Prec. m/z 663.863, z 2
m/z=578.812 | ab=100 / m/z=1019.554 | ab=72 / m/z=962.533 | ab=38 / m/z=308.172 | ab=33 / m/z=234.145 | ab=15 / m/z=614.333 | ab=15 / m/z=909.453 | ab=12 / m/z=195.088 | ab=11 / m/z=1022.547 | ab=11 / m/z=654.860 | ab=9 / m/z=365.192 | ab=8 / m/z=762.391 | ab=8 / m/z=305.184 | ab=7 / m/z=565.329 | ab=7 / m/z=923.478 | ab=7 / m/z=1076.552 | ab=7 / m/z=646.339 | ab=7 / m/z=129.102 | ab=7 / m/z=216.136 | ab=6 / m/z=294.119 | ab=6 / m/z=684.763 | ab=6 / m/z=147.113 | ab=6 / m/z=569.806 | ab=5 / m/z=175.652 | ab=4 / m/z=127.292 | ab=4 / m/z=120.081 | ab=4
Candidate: VAHGPTQAFLASK [0.99]
Share of listed intensity explained: 92%
Backbone bonds with an ion: 9 of 12
Source protein: 1,2-epoxyphenylacetyl-CoA isomerase (paaG1, A0A0D8FU83)
Location: 207-219
Species: Ferrimicrobium acidiphilum
Neutral mass: 1325.711 Da
Peak assignments: 147.113 (y1) | 234.145 (y2) | 305.184 (y3) | 565.329 (y5) | 962.533 (y9) | 1019.554 (y10) | 578.812 (y11++) | 614.333 (y12++) | 308.172 (b3) | 365.192 (b4) | 762.391 (b8) | 909.453 (b9) | 1022.547 (b10) | 129.102 (y1-H2O) | 216.136 (y2-H2O) | 569.806 (y11-H2O++) | 1076.552 (b11-NH3) | 654.860 (p-H2O++) | 195.088 (internal HG) | 120.081 (Imm-F)

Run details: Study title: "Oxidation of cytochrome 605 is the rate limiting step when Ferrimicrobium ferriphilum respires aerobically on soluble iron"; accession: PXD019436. In terms of species, the sample is from Ferrimicrobium acidiphilum DSM 19497. Sample conditions: strain: DSM 19497; material: cells. The protease here was trypsin. Spectra were recorded on Orbitrap Fusion using HCD fragmentation.